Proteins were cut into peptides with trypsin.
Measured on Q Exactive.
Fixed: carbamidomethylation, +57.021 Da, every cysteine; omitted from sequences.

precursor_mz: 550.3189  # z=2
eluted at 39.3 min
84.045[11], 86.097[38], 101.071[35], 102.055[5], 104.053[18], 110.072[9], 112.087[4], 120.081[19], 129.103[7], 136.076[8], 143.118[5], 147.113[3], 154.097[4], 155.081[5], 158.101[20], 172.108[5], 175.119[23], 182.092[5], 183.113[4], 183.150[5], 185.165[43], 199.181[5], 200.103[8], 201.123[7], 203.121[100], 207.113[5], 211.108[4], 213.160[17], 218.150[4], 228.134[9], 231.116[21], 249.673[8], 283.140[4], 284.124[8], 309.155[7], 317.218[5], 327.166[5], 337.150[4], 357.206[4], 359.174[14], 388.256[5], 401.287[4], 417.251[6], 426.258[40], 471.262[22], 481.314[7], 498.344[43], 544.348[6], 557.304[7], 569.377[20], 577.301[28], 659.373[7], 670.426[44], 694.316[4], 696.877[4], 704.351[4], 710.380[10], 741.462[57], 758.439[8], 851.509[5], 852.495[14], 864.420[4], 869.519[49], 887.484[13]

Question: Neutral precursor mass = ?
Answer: 1098.623 Da, where the mass equals 2 times (m/z − 1.00728).

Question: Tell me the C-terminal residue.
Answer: Arginine [R].

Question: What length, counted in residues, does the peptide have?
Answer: Number of residues: 10.

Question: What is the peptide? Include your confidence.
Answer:
#1 MVQATAPLLR (0.99)

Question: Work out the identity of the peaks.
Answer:
y1: 175.119
y3: 401.287
y4: 498.344
y5: 569.377
y6: 670.426
y7: 741.462
y8: 869.519
b2: 231.116
b3: 359.174
y4-NH3: 481.314
y8-H2O: 851.509
y8-NH3: 852.495
y8-H2O++: 426.258
a2: 203.121
int QA-CO: 172.108
int QA: 200.103
int VQ: 228.134
immonium Q-NH3: 84.045
immonium L/I: 86.097
immonium Q: 101.071
immonium M: 104.053
immonium R-NH3: 112.087

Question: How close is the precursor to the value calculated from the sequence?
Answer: The error is +1.2 ppm relative to the theoretical m/z of 550.3183.